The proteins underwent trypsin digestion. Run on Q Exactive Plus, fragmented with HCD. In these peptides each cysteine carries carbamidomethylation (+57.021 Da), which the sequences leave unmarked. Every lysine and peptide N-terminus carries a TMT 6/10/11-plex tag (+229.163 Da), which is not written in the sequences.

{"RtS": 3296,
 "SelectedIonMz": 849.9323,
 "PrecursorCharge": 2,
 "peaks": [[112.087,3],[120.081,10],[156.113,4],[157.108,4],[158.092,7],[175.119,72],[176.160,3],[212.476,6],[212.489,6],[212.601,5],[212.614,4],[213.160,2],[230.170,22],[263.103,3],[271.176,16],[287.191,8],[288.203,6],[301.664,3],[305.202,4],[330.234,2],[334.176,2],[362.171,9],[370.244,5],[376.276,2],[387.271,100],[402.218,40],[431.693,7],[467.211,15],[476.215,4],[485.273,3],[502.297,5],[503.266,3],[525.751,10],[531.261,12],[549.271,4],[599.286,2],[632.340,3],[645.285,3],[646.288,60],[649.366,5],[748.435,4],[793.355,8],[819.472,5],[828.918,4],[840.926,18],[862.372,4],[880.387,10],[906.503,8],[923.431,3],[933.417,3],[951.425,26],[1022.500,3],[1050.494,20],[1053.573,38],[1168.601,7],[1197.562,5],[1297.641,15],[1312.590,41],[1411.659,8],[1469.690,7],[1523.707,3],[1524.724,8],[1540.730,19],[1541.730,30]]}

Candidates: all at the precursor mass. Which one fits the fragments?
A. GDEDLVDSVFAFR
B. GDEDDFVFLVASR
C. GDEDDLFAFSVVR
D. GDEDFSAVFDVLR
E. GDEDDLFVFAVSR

Best fit: D
Totals of matched b and y ions: 9 for A, 9 for B, 9 for C, 22 for D and 9 for E.

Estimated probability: 99%
Identified fragments: 175.119 = y1 | 288.203 = y2 | 387.271 = y3 | 502.297 = y4 | 649.366 = y5 | 748.435 = y6 | 819.472 = y7 | 906.503 = y8 | 1053.573 = y9 | 1168.601 = y10 | 1297.641 = y11 | 287.191 = b1 | 402.218 = b2 | 531.261 = b3 | 646.288 = b4 | 793.355 = b5 | 880.387 = b6 | 951.425 = b7 | 1050.494 = b8 | 1197.562 = b9 | 1312.590 = b10 | 1411.659 = b11 | 157.108 = y1-H2O | 158.092 = y1-NH3 | 271.176 = y2-NH3 | 370.244 = y3-NH3 | 485.273 = y4-NH3 | 632.340 = y5-NH3 | 862.372 = b6-H2O | 933.417 = b7-H2O | 503.266 = a3 | 923.431 = a7 | 1022.500 = a8 | 840.926 = precursor-H2O++ | 213.160 = internal VL | 263.103 = internal DF | 362.171 = internal VFD | 112.087 = immonium R-NH3 | 120.081 = immonium F | 230.170 = intact tag